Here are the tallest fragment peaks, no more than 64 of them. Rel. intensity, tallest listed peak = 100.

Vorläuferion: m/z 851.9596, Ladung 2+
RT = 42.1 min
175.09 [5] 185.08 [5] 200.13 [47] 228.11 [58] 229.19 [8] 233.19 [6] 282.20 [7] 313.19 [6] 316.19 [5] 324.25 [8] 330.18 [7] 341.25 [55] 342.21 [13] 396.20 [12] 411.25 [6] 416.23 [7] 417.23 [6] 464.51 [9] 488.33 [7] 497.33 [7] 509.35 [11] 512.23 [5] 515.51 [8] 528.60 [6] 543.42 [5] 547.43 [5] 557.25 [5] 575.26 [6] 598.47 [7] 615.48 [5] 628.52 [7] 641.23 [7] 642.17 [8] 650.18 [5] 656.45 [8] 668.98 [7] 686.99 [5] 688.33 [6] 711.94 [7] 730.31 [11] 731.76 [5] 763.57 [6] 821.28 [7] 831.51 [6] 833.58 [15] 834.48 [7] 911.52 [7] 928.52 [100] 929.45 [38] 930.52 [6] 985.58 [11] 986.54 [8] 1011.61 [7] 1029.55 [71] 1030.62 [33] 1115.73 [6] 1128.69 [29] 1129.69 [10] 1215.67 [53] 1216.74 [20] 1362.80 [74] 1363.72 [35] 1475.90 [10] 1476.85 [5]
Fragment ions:
  175.09 y1 +R
  730.31 y6
  831.51 y7 +T
  928.52 y8 +P
  1029.55 y9 +T
  515.51 y9++
  1128.69 y10 +V
  1215.67 y11 +S
  1362.80 y12 +F
  1475.90 y13 +I
  228.11 b2 +NL
  341.25 b3 +I
  488.33 b4 +F
  575.26 b5 +S
  911.52 y8-NH3
  1011.61 y9-H2O
  324.25 b3-NH3
  557.25 b5-H2O
  656.45 b6-H2O
  200.13 a2
  313.19 a3
  547.43 a5
  929.45 y8 isotope
  1129.69 y10 isotope
  1216.74 y11 isotope
  1363.72 y12 isotope
  1476.85 y13 isotope
Candidate: NLIFSVTPTGQELQR [99%]
Mass error: -0.2 ppm; Explained intensity: 70%; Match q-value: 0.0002; Source protein: Extracellular solute-binding protein family 5 (Ccel_1768, B8I2X6); Location: 278-292; Order taken from the database: N1-L2, G10-Q14

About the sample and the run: Recorded for this sample: organism: Ruminiclostridium cellulolyticum + Desulfovibrio vulgaris + Methanospirillum hungatei + Methanosaeta concilii; strain: H10 + Hildenborough + JF-1 + GP6; material: cells (quad-culture cell pellet); medium: modified VM medium with 10 g/L cellulose. Proteolytic enzyme: trypsin. Acquisition details: instrument LTQ Orbitrap Elite, fragmentation HCD. The fragment scans are low resolution (about ±0.5 m/z).